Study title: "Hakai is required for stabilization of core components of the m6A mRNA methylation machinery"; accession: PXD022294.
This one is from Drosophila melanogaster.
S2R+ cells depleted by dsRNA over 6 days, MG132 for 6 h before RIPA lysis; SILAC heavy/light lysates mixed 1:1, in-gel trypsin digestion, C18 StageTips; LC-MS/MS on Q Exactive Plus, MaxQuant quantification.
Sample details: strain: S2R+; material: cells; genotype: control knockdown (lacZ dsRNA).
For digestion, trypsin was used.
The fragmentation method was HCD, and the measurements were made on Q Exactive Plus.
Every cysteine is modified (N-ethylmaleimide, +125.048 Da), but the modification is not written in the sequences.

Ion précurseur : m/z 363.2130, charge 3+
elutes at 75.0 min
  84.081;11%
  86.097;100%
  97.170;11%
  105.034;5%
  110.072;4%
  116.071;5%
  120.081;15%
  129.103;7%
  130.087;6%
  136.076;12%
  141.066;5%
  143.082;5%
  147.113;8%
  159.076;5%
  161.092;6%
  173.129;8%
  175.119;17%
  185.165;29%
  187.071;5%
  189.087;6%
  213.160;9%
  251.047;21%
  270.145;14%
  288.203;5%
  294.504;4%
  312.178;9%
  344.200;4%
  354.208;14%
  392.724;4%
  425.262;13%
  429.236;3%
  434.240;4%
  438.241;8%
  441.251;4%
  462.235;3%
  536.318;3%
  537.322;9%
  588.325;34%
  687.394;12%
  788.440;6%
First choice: IVSTVYIHR [0.99]
Error: -1.3 ppm
Share of listed intensity explained: 60%
Bonds covered: 7 of 8
Measured neutral mass: 1086.617 Da
Order not shown by the fragments: I1-V2
Assignments: 86.097: Imm-L/I | 110.072: Imm-H | 136.076: Imm-Y | 161.092: internal ST-28 | 175.119: y1 | 185.165: a2 | 189.087: internal ST | 213.160: b2 | 312.178: y2 | 344.200: y5^2 | 425.262: y3 | 429.236: y7-18^2 | 438.241: y7^2 | 588.325: y4 | 687.394: y5 | 788.440: y6